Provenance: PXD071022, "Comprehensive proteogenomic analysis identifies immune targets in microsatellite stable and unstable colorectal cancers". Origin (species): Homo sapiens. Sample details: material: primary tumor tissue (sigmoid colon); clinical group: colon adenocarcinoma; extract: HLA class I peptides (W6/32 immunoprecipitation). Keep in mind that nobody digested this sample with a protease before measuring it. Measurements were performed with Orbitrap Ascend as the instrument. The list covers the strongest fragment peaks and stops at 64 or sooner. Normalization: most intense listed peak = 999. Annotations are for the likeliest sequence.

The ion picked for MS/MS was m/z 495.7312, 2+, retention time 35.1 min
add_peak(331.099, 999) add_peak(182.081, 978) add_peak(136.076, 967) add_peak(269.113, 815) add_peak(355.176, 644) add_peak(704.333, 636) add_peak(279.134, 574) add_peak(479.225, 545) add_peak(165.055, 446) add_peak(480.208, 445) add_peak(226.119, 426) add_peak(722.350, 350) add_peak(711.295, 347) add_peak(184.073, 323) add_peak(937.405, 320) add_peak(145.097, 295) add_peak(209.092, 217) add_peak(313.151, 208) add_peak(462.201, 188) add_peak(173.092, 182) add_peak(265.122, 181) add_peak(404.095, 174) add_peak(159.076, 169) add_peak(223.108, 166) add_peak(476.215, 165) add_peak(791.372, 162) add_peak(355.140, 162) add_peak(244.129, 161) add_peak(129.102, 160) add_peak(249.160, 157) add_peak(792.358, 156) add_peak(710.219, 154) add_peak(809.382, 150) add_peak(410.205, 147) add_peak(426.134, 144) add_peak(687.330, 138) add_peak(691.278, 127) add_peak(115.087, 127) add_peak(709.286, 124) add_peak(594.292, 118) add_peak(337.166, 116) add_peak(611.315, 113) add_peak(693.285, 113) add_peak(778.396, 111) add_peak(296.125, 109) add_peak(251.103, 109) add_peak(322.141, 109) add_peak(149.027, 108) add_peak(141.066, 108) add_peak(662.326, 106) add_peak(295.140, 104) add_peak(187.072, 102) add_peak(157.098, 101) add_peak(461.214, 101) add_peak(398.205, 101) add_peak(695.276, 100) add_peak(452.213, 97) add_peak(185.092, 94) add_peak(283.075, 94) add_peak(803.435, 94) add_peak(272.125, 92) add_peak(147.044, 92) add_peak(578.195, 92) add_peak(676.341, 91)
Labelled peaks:
| m/z | ion |
|---|---|
| 182.081 | y1 +Y |
| 269.113 | y2 +S |
| 226.119 | b2 +QP |
| 313.151 | b3 +S |
| 410.205 | b4 +P |
| 594.292 | b6 +SP |
| 722.350 | b7 +Q |
| 809.382 | b8 +S |
| 251.103 | y2-H2O |
| 476.215 | y4-H2O |
| 209.092 | b2-NH3 |
| 295.140 | b3-H2O |
| 296.125 | b3-NH3 |
| 479.225 | b5-H2O |
| 480.208 | b5-NH3 |
| 704.333 | b7-H2O |
| 791.372 | b8-H2O |
| 792.358 | b8-NH3 |
| 157.098 | internal PS-CO |
| 185.092 | internal PS |
| 272.125 | internal SPS |
| 136.076 | Y immonium |
Potential peptides:
#1 QPSPSPQSY (98%)
Elemental formula: C43H63N11O16
Monoisotopic mass: 989.4454 Da
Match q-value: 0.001
Source protein: Transcription elongation factor SPT5 (SUPT5H, O00267)
Species: Homo sapiens
Neutral mass: 989.448 Da
Order not shown by the fragments: Q1-P2, S5-P6